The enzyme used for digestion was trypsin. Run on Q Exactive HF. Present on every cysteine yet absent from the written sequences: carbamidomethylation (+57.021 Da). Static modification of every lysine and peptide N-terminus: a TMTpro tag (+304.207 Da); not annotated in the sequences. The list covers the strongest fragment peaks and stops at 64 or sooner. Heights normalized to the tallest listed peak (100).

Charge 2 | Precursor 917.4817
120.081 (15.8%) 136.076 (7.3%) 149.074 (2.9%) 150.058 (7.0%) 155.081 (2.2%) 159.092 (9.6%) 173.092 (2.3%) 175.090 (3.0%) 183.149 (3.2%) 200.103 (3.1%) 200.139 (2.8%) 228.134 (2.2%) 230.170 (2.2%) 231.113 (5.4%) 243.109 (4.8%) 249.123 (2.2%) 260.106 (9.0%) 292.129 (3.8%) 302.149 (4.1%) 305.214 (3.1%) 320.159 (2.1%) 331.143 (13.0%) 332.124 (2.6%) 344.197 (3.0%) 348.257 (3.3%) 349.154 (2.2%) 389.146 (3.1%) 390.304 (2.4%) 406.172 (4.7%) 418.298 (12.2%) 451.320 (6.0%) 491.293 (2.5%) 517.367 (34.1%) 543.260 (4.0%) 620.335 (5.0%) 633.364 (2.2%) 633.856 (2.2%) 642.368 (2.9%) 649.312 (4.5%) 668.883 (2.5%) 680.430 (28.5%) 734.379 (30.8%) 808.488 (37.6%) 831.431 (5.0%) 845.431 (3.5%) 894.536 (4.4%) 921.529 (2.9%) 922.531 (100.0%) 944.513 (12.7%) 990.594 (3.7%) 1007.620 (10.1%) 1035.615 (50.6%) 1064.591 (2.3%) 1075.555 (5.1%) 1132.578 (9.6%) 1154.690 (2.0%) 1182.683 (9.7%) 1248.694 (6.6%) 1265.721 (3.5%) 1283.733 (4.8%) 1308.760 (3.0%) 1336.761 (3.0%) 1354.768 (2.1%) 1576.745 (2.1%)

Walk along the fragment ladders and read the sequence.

The uncharged mass of the precursor at m/z 917.4817 (2+) is 1832.949 Da.

From the N-terminus, the b series, with one proton (1.007) as its origin:
b1 418.298: +417.291 = L/I with the terminal +304.21
b2 517.367: +99.069 = V
b3 680.430: +163.063 = Y
b4 808.488: +128.058 = Q
b5 922.531: +114.043 = N
b6 1035.615: +113.084 = L/I
b7 1182.683: +147.068 = F
b8 1283.733: +101.050 = T
b9 1354.768: +71.035 = A
The gap from the last b ion to the whole peptide (MH+, less water) is 461.18, which corresponds to residues left unassigned

The steps fix LVYQNLFTA[461.18 Da], where a mass stands for residues that they leave open. L = Leu or Ile.

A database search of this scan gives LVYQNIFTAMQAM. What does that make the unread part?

MQAM accounts for the 461.18 gap (calc. 461.177).
Peptide mass: 1832.949 Da (calculated).

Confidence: confident, 99%
Fragment ions:
- 150.06: y1
- 349.15: y3
- 418.30: b1
- 517.37: b2
- 680.43: b3
- 808.49: b4
- 922.53: b5
- 1035.62: b6
- 1182.68: b7
- 1283.73: b8
- 1354.77: b9
- 331.14: y3-H2O
- 332.12: y3-NH3
- 1265.72: b8-H2O
- 1336.76: b9-H2O
- 390.30: a1
- 894.54: a5
- 1007.62: a6
- 1154.69: a7
- 155.08: int(TA-H2O)
- 173.09: int(TA)
- 200.10: int(QA)
- 200.14: int(NI-CO)
- 228.13: int(NI)
- 231.11: int(FT-H2O)
- 243.11: int(QN)
- 249.12: int(FT)
- 260.11: int(MQ)
- 292.13: int(YQ)
- 302.15: int(FTA-H2O)
- 320.16: int(FTA)
- 406.17: int(YQN)
- 120.08: immonium F
- 136.08: immonium Y
- 305.21: cleaved tag